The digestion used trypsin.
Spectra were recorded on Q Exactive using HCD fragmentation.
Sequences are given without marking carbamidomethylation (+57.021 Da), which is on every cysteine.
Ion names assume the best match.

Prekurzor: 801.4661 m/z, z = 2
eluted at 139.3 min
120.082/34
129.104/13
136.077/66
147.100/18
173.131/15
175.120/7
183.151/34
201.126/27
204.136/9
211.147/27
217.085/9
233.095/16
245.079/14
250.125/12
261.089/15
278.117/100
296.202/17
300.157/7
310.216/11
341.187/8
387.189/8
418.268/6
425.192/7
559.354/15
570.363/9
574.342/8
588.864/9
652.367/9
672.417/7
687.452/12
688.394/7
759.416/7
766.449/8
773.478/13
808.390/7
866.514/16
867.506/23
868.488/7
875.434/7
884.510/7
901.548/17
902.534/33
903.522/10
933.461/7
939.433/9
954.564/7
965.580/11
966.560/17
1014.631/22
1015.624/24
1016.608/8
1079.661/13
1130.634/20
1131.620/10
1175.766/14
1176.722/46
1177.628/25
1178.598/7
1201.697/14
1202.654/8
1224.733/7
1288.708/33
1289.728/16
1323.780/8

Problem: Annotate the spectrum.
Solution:
559.35: y5
672.42: y6 +I
773.48: y7 +T
902.53: y8 +E
1015.62: y9 +I
1130.63: y10 +D
1201.70: y11 +A
1288.71: y12 +S
201.13: b2 +LS
129.10: y1-H2O
884.51: y8-H2O
296.20: b3-H2O
173.13: a2

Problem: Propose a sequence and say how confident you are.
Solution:
1. LSISADIETIGEILK 0.99

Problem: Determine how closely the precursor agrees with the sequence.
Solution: Taking 801.4535 as the calculated m/z, the error equals +15.8 ppm.